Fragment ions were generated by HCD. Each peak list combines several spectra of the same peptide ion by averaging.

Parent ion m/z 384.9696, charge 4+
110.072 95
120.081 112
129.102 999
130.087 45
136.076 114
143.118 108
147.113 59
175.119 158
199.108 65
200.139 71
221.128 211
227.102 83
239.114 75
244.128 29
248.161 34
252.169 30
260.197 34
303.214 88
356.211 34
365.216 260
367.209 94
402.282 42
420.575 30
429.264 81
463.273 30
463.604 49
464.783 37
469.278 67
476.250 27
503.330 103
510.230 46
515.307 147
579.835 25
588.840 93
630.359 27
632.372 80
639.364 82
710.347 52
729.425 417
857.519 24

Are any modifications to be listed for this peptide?
No, there is none to report.

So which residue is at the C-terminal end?
That is arginine (R).

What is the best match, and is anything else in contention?
MKTFTAKPETVKR, 99%

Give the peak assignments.
120.08 immonium F | 175.12 y1 | 199.11 PE-28 internal | 200.14 AK internal | 227.10 PE internal | 252.17 y4^2+ | 303.21 y2 | 356.21 y6-18^2+ | 365.22 y6^2+ | 402.28 y3 | 429.26 y7^2+ | 464.78 y8^2+ | 469.28 y12^3+ | 503.33 y4 | 515.31 y9^2+ | 579.84 y10-18^2+ | 588.84 y10^2+ | 630.36 y11-18^2+ | 632.37 y5 | 639.36 y11^2+ | 729.43 y6 | 857.52 y7